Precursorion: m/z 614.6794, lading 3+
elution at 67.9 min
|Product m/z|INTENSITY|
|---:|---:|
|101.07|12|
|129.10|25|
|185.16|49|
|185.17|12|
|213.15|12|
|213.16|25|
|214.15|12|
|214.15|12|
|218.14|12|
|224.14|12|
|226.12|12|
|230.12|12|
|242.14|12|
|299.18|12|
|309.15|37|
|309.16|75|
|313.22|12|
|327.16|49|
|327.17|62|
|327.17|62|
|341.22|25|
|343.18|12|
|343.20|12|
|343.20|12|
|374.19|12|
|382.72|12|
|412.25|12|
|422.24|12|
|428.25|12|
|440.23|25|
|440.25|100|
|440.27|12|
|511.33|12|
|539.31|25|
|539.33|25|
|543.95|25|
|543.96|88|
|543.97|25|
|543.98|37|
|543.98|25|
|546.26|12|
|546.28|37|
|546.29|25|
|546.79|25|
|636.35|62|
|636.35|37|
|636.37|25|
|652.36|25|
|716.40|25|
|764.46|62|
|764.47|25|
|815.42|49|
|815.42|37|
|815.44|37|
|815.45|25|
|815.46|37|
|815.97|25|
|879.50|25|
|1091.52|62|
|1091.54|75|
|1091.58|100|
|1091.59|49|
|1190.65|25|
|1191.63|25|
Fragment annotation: 636.35: y5+, 382.72: y6++, 440.23: y7++, 1091.54: y9+, 546.28: y9++, 652.36: y11++, 815.44: y14++, 543.96: y14+++, 213.16: b2+, 539.31: b5+, 185.17: a2+, 511.33: a5+
Peptide candidates:
  VLPTQLVPDDKGQYLR (fairly high)
Modified residues: none
Chemical formula: C83H136N22O25
Calculated mass: 1841.0047 Da
Precursor mass error: +6.3 ppm
Bonds covered: 6 of 15
Source protein: Phosphoribulokinase, chloroplastic (PRKA, P19824)
Observed mass: 1841.016 Da
Stretches of unproven order: V1-L2, P3-Q5, L6-V7, P8-D9, G12-R16

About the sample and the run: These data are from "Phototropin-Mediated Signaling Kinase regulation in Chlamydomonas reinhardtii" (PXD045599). The sample was sourced from Chlamydomonas reinhardtii. Phosphoproteomics of Chlamydomonas reinhardtii wild type and phototropin mutant cells to find kinases in the phototropin signaling pathway. Cells were dark acclimated and then exposed to blue light. Enzyme used for proteolysis: trypsin. The mass spectrometer was TripleTOF 5600.